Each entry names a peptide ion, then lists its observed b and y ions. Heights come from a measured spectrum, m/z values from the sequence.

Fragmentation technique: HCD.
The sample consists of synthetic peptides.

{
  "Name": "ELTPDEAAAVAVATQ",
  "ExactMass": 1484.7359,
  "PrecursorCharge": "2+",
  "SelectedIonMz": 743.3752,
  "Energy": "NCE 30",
  "peak_mz": [147.076, 243.134, 248.124, 319.161, 344.182, 418.230, 489.267, 588.335, 685.304, 756.341, 827.378, 898.415, 997.484, 1068.521, 1167.589],
  "intensity": [999, 210, 799, 210, 90, 40, 70, 20, 20, 50, 70, 130, 100, 120, 20],
  "ann": ["y1", "b2", "y2", "y3", "b3", "y4", "y5", "y6", "b6", "b7", "b8", "b9", "b10", "b11", "b12"]
}

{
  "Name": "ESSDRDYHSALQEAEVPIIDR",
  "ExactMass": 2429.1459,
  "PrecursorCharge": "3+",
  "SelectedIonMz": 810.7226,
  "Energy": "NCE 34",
  "peak_mz": [175.119, 217.082, 290.146, 307.187, 403.230, 495.699, 516.314, 539.215, 574.734, 575.242, 613.367, 631.276, 690.269, 695.305, 712.435, 759.826, 789.418, 795.345, 841.478, 853.332, 859.866, 909.400, 912.515, 990.391, 1041.557, 1077.423, 1148.460, 1169.616, 1261.544, 1282.700, 1353.737, 1389.603, 1440.769, 1718.725],
  "intensity": [509, 20, 80, 60, 100, 470, 60, 749, 549, 280, 999, 290, 360, 250, 430, 200, 20, 120, 340, 270, 110, 20, 559, 170, 490, 60, 110, 350, 100, 150, 70, 20, 50, 10],
  "ann": ["y1", "b2", "y2", "y5++", "y3", "b8++", "y4", "b9++", "b10++", "b5", "y5", "b11++", "b6", "b12++", "y6", "b13++", "y14++", "b14++", "y7", "b7", "b15++", "b16++", "y8", "b8", "y9", "b9", "b10", "y10", "b11", "y11", "y12", "b12", "y13", "b15"]
}

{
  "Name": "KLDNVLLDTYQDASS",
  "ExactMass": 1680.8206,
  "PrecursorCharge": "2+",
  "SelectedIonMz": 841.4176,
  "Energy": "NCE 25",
  "peak_mz": [106.050, 193.082, 242.186, 264.119, 357.213, 379.146, 471.256, 506.787, 507.205, 570.325, 588.319, 652.348, 670.268, 683.409, 709.862, 745.380, 771.316, 788.896, 796.493, 886.342, 911.520, 999.427, 1012.567, 1112.511, 1175.631, 1303.689, 1418.716, 1489.753],
  "intensity": [20, 340, 40, 70, 60, 120, 30, 80, 200, 460, 60, 80, 90, 609, 589, 330, 70, 310, 999, 90, 400, 120, 370, 80, 370, 230, 100, 80],
  "ann": ["y1", "y2", "b2", "y3", "b3", "y4", "b4", "b9++", "y5", "b5", "b10++", "b11++", "y6", "b6", "b12++", "b13++", "y7", "b14++", "b7", "y8", "b8", "y9", "b9", "y10", "b10", "b11", "b12", "b13"]
}

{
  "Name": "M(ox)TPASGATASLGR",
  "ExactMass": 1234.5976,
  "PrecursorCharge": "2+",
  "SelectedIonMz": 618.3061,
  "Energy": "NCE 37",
  "peak_mz": [175.119, 232.140, 249.090, 345.224, 432.257, 494.265, 503.294, 604.341, 675.378, 732.400, 819.432, 890.469, 987.522, 1088.569],
  "intensity": [50, 40, 200, 20, 70, 120, 90, 180, 100, 310, 679, 420, 999, 20],
  "ann": ["y1", "y2", "b2", "y3", "y4", "y11++", "y5", "y6", "y7", "y8", "y9", "y10", "y11", "y12"]
}

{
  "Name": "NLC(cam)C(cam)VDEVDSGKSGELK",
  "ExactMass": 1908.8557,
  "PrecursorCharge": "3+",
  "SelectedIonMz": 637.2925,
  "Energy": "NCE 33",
  "peak_mz": [147.113, 228.134, 260.197, 359.708, 388.165, 389.239, 403.224, 446.261, 460.738, 510.272, 533.293, 574.793, 632.307, 661.388, 681.841, 718.409, 761.856, 805.441, 841.872, 898.414, 920.468, 1019.537, 1148.579, 1263.606, 1362.675, 1522.705],
  "intensity": [370, 450, 509, 20, 240, 20, 170, 120, 150, 110, 400, 130, 470, 110, 260, 290, 400, 599, 599, 20, 999, 490, 270, 639, 210, 20],
  "ann": ["y1", "b2", "y2", "y7++", "b3", "y3", "y8++", "y4", "y9++", "y10++", "y5", "y11++", "y12++", "y6", "y13++", "y7", "y14++", "y8", "y15++", "y16++", "y9", "y10", "y11", "y12", "y13", "y14"]
}

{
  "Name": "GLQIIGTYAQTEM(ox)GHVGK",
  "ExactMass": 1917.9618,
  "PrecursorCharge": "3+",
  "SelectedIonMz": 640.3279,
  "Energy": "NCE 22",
  "peak_mz": [171.113, 204.134, 299.171, 303.203, 412.255, 525.340, 537.256, 618.788, 669.311, 697.822, 754.364, 773.361, 810.906, 874.409, 874.935, 1002.467, 1073.504],
  "intensity": [130, 40, 430, 10, 280, 150, 30, 60, 100, 999, 909, 10, 749, 30, 310, 20, 10],
  "ann": ["b2", "y2", "b3", "y3", "b4", "b5", "y10++", "y11++", "y12++", "y13++", "y14++", "y7", "y15++", "y8", "y16++", "y9", "y10"]
}

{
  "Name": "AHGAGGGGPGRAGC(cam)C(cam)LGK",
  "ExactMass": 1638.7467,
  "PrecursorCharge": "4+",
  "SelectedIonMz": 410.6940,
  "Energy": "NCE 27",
  "peak_mz": [147.113, 204.134, 209.103, 226.106, 254.617, 266.125, 283.128, 337.162, 359.176, 378.183, 394.183, 397.190, 451.205, 477.249, 489.734, 508.226, 538.260, 565.248, 566.771, 595.282, 623.793, 652.303],
  "intensity": [110, 100, 60, 30, 70, 50, 20, 40, 819, 140, 50, 30, 160, 20, 410, 210, 999, 190, 160, 80, 20, 20],
  "ann": ["y1", "y2", "b2", "b6++", "b7++", "b3", "b8++", "b4", "y10+++", "y11+++", "b5", "y12+++", "b6", "y4", "y9++", "b7", "y10++", "b8", "y11++", "y12++", "y13++", "y14++"]
}

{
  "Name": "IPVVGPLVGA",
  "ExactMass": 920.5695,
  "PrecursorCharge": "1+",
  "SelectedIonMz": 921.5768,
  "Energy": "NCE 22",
  "peak_mz": [211.144, 310.213, 409.281, 456.282, 466.302, 513.303, 563.355, 612.372, 676.439, 711.440, 775.508, 808.493, 832.529],
  "intensity": [10, 20, 50, 180, 150, 320, 30, 320, 150, 30, 999, 70, 140],
  "ann": ["b2", "b3", "b4", "y5", "b5", "y6", "b6", "y7", "b7", "y8", "b8", "y9", "b9"]
}

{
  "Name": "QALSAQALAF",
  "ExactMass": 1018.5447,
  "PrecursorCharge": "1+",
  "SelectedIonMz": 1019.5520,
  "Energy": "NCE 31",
  "peak_mz": [200.103, 313.187, 400.219, 471.256, 599.315, 670.352, 783.436, 854.473],
  "intensity": [616, 999, 246, 739, 315, 643, 164, 233],
  "ann": ["b2", "b3", "b4", "b5", "b6", "b7", "b8", "b9"]
}

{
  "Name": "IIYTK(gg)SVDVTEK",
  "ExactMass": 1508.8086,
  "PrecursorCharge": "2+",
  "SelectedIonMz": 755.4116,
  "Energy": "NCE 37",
  "peak_mz": [147.113, 227.175, 276.155, 377.203, 390.239, 476.271, 510.272, 560.796, 591.298, 642.328, 690.367, 777.399, 1019.537, 1120.584, 1283.648, 1396.732],
  "intensity": [330, 739, 250, 549, 60, 460, 110, 140, 529, 50, 330, 999, 380, 330, 320, 30],
  "ann": ["y1", "b2", "y2", "y3", "b3", "y4", "y8++", "y9++", "y5", "y10++", "y6", "y7", "y8", "y9", "y10", "y11"]
}